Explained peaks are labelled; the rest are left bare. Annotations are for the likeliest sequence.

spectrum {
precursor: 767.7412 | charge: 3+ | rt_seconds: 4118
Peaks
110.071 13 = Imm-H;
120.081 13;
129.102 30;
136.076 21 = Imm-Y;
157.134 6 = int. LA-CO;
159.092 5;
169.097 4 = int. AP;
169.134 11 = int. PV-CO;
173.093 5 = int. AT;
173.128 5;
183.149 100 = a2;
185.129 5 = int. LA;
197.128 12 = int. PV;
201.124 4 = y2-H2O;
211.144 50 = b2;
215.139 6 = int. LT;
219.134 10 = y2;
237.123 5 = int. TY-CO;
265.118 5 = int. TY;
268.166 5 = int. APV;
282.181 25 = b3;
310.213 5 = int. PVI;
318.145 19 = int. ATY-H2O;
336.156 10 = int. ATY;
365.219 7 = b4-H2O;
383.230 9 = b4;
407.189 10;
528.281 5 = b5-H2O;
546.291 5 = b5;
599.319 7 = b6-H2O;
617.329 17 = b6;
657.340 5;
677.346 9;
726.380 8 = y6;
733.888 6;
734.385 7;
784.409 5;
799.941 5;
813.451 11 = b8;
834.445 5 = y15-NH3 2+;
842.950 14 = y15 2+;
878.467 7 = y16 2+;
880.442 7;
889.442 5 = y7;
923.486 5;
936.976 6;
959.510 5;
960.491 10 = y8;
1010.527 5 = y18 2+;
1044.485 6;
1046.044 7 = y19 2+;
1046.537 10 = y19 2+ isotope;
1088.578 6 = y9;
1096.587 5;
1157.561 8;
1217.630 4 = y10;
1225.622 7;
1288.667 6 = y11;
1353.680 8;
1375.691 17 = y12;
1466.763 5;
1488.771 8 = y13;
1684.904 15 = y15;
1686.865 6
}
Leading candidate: PLATYAPVISAEKAYHEQLTV (secure)
PTMs: none; Elemental formula: C106H165N25O32; Precursor mass error: -1.5 ppm; Explained intensity: 75%; Cleavages seen: 14 of 20; Source protein: Tubulin alpha-1C chain (TUBA1C, Q9BQE3); Protein positions: 268-288; Taxon: Homo sapiens; Precursor neutral mass: 2300.202 Da

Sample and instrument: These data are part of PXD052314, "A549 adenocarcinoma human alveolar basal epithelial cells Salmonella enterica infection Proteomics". Species in the dataset: Escherichia coli and Homo sapiens. A549 cells infected with Salmonella enterica; MAPP proteasome-peptide isolation, proteasome pull-down and whole-cell extract; trypsin digestion for shotgun; label-free LC-MS/MS on Orbitrap Exploris 480. The sample: strain: A549; material: cells. Peptides analyzed as is, no protease digest. Fragmentation was carried out by HCD, with Orbitrap Exploris 480 as the instrument.